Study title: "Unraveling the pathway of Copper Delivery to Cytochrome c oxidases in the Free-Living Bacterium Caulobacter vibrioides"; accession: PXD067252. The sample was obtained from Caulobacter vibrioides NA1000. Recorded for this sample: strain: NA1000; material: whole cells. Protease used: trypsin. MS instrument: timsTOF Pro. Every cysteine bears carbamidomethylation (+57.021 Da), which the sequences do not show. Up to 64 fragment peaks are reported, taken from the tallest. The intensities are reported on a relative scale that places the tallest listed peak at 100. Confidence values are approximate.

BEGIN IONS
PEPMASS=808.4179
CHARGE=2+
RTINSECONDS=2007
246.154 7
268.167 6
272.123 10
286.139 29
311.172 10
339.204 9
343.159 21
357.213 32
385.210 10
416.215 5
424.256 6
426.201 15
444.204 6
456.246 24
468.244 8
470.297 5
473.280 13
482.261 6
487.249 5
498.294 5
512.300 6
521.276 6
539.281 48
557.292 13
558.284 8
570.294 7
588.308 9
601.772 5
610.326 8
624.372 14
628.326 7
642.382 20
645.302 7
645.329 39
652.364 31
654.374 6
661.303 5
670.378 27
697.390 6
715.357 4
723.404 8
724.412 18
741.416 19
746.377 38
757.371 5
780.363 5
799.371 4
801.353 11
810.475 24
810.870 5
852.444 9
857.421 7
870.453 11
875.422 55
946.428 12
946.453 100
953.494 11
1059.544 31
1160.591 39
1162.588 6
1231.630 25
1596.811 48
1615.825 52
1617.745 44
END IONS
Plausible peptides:
#1 IDGVATIAETGDQVAR (prob. 99%)
Mods: none; Elemental formula: C67H114N20O26; Precursor error: -0.0 ppm; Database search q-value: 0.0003; Source protein: Transketolase (CCNA_03735, A0A0H3CFS6); Location: 188-203; Taxon: Caulobacter vibrioides; Precursor neutral mass: 1614.821 Da; Cleavage: one end was not made by the enzyme; Order not fixed by the main ion series: I1-G3, Q13-V14, A15-R16
Peak identities:
mz,ion
246.154,y2
272.123,int(DGV)
286.139,b3
343.159,int(DQV)
357.213,a4
385.210,b4
456.246,b5
473.280,y4
521.276,y10-H2O^2+
539.281,b6-H2O
557.292,b6
570.294,y5-H2O
588.308,y5
642.382,a7
645.329,y6
652.364,b7-H2O
670.378,b7
723.404,b8-H2O
741.416,b8
746.377,y7
852.444,b9-H2O
857.421,y8-H2O
870.453,b9
875.422,y8
946.453,y9
953.494,b10-H2O
1059.544,y10
1160.591,y11
1231.630,y12
1615.825,p